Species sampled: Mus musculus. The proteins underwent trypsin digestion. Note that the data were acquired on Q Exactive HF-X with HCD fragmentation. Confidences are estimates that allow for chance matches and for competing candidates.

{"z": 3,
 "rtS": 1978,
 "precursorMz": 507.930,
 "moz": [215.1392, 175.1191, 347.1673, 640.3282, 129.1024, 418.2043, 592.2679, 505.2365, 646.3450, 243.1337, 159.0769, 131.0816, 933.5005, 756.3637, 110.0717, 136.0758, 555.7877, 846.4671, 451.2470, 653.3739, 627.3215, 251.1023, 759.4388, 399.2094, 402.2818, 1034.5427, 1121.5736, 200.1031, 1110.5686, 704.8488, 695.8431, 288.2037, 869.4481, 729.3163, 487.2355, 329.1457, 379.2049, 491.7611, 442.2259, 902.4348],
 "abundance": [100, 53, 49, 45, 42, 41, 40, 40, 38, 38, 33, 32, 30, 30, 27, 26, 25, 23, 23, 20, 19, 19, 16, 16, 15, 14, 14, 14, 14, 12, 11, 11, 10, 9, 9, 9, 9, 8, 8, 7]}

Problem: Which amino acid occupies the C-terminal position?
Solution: Lysine, written K.

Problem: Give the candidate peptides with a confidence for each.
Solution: LESASTSSLEDRVK, probability 0.99

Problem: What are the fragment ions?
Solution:
402.28 y3
646.35 y5
759.44 y6
846.47 y7
933.50 y8
1034.54 y9
1121.57 y10
640.33 y12++
704.85 y13++
243.13 b2
129.10 y1-H2O
695.84 y13-H2O++
215.14 a2

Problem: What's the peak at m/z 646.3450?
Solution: You are looking at y5 at m/z 646.3450, which corresponds to the last 5 residues (EDRVK), charge 1+.

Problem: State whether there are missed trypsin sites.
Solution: It contains 1, located after R12.